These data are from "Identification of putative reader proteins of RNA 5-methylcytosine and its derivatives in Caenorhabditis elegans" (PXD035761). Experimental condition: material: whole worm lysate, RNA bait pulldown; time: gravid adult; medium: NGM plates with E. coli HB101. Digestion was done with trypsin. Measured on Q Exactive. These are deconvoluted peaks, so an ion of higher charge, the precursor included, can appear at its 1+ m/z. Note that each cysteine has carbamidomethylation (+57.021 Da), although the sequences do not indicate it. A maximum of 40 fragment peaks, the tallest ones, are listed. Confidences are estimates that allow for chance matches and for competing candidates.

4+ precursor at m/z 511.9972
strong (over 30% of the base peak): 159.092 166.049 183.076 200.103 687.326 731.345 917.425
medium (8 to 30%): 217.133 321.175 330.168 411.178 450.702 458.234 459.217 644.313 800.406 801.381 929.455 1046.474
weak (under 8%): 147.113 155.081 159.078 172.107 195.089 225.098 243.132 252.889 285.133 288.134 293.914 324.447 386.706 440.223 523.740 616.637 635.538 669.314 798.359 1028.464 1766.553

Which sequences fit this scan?
AQPFHGTFLEWSWHSSK [very strong, 99%]

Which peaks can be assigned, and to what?
147.113 y1, 159.078 internal GT, 159.092 immonium W, 172.107 a2, 183.076 b2-NH3, 195.089 internal HG, 200.103 b2, 225.098 internal HS, 243.132 internal LE, 285.133 internal FH, 321.175 y3, 411.178 internal SWH, 440.223 y4-H2O, 450.702 y7-NH3++, 458.234 y4, 459.217 y7++, 523.740 y8++, 644.313 y5, 687.326 internal PFHGTF, 731.345 y6, 801.381 y13++, 917.425 y7, 1028.464 y8-H2O, 1046.474 y8

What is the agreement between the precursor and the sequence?
The error is +0.3 ppm, given a calculated m/z of 511.9971.

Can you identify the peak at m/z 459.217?
At m/z 459.217: y7++, corresponding to the last 7 residues (WSWHSSK), charge 2+.

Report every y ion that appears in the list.
y1, y3, y4, y5, y6, y7, y8 and y13.

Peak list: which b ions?
b2.